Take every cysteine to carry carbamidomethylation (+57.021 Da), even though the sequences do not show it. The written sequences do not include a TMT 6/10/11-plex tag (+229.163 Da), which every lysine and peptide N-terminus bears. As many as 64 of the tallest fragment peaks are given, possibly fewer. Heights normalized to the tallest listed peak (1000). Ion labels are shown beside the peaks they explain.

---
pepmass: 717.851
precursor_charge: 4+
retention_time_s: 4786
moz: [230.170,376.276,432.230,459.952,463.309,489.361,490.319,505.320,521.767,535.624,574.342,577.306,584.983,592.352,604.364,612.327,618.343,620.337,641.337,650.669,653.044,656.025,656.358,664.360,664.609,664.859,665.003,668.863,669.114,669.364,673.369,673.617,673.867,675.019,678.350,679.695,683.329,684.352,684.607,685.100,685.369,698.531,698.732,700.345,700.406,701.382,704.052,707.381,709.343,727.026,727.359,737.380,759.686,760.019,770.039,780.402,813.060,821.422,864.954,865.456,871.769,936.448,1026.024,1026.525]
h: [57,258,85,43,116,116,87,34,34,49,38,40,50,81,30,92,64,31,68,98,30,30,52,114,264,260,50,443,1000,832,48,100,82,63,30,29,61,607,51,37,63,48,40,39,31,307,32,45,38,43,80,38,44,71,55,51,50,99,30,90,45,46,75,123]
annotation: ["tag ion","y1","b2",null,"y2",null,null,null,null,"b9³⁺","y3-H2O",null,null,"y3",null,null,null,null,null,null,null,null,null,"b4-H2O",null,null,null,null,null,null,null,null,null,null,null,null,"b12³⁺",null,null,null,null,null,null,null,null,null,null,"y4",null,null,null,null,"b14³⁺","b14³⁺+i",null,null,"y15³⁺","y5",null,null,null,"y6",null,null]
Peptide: SDLHKRS(ph)IEFT(ph)DNDESK - favoured; alternatively S(ph)DLHKRS(ph)IEFTDNDESK - outside chance; alternatively S(ph)DLHKRSIEFT(ph)DNDESK - outside chance
Protein match: RNA helicase (PF3D7_1231600, Q8I5A4)
Taxon: Plasmodium falciparum
Measured neutral mass: 2867.375 Da

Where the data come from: Sampled organism(s): Plasmodium falciparum 3D7. Protease for the digest: trypsin. The fragmentation method was CID, and the measurements were made on Orbitrap Eclipse.